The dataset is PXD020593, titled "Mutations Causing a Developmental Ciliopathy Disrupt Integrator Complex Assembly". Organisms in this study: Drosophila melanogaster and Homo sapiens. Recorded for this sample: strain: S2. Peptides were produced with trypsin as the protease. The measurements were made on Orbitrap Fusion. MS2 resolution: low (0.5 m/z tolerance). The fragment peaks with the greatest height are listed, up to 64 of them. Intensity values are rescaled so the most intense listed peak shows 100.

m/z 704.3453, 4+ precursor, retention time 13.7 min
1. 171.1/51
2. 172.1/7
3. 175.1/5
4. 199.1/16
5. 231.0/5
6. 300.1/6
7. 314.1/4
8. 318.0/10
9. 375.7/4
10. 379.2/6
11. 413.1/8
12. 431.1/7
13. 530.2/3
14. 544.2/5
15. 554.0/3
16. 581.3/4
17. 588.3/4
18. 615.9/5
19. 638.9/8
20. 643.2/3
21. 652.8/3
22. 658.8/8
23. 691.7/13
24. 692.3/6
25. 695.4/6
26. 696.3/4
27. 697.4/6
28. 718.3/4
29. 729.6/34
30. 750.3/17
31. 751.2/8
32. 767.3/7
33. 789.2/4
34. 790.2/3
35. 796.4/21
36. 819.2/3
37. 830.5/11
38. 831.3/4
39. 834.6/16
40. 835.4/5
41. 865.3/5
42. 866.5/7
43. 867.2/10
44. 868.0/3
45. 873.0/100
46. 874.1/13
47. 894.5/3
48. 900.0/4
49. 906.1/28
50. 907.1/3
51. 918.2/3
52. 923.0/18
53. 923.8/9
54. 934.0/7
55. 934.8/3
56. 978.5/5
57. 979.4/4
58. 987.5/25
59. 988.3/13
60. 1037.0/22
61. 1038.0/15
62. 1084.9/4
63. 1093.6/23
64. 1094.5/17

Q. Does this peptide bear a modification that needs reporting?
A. No modifications to list.

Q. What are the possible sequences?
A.
* VVDDSILVEGKHEERQDDHGHIMR (confidence 99%)

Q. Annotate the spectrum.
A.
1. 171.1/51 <a2>
2. 172.1/7 <?>
3. 175.1/5 <y1>
4. 199.1/16 <b2>
5. 231.0/5 <?>
6. 300.1/6 <?>
7. 314.1/4 <b3>
8. 318.0/10 <?>
9. 375.7/4 <?>
10. 379.2/6 <?>
11. 413.1/8 <?>
12. 431.1/7 <?>
13. 530.2/3 <?>
14. 544.2/5 <?>
15. 554.0/3 <?>
16. 581.3/4 <?>
17. 588.3/4 <?>
18. 615.9/5 <?>
19. 638.9/8 <?>
20. 643.2/3 <?>
21. 652.8/3 <?>
22. 658.8/8 <?>
23. 691.7/13 <y17+++>
24. 692.3/6 <?>
25. 695.4/6 <?>
26. 696.3/4 <?>
27. 697.4/6 <?>
28. 718.3/4 <?>
29. 729.6/34 <y18+++>
30. 750.3/17 <y6>
31. 751.2/8 <y6 isotope>
32. 767.3/7 <?>
33. 789.2/4 <?>
34. 790.2/3 <?>
35. 796.4/21 <y20+++>
36. 819.2/3 <?>
37. 830.5/11 <y13++>
38. 831.3/4 <?>
39. 834.6/16 <y21+++>
40. 835.4/5 <?>
41. 865.3/5 <y7>
42. 866.5/7 <?>
43. 867.2/10 <?>
44. 868.0/3 <?>
45. 873.0/100 <y22+++>
46. 874.1/13 <?>
47. 894.5/3 <y14++>
48. 900.0/4 <?>
49. 906.1/28 <y23+++>
50. 907.1/3 <?>
51. 918.2/3 <b16++>
52. 923.0/18 <y15++>
53. 923.8/9 <?>
54. 934.0/7 <?>
55. 934.8/3 <?>
56. 978.5/5 <?>
57. 979.4/4 <?>
58. 987.5/25 <y16++>
59. 988.3/13 <?>
60. 1037.0/22 <y17++>
61. 1038.0/15 <?>
62. 1084.9/4 <?>
63. 1093.6/23 <y18++>
64. 1094.5/17 <?>

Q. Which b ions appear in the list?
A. b2, b3 and b16.

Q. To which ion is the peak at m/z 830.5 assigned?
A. The signal at m/z 830.5 is annotated y13++: the last 13 residues (HEERQDDHGHIMR), charge 2+.